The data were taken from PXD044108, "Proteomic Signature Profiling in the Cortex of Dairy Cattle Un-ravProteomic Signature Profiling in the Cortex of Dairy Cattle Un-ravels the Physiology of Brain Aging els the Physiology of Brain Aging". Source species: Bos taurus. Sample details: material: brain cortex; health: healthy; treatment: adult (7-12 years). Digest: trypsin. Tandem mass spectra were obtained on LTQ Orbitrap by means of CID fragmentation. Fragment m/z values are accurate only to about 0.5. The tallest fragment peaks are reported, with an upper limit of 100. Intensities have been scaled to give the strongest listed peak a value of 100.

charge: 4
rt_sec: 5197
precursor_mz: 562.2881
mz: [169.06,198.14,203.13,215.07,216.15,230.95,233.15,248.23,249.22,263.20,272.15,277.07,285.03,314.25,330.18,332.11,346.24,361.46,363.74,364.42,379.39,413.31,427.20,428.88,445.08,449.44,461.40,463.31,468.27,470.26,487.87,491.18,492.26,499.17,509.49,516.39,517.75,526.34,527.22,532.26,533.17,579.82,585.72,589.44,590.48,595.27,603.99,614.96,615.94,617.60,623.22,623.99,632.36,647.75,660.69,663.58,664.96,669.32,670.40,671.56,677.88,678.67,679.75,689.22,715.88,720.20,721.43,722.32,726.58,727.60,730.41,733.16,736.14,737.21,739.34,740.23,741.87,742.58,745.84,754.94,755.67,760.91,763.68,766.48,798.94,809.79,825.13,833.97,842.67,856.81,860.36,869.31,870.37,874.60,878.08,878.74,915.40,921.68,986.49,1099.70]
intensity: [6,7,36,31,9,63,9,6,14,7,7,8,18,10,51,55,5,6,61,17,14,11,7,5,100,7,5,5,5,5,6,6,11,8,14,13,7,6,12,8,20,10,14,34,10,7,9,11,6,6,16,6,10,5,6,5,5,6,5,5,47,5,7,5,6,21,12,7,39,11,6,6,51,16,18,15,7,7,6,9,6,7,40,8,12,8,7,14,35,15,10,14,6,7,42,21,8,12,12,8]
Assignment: SSVGAPVEVTHNFQVDFVWK
Certainty: 0.55
Lower-ranked matches: SKYLASASTMDHARHGFLPR at M+1 (confidence 0.05)
The fragments do not clearly separate these candidates.
Observed mass: 2245.123 Da
Fragment annotation under the best match:
b(11)++ 533.17
y(7)+ 921.68
b(6)+ 499.17
y(13)++ 825.13
y(14)++ 874.60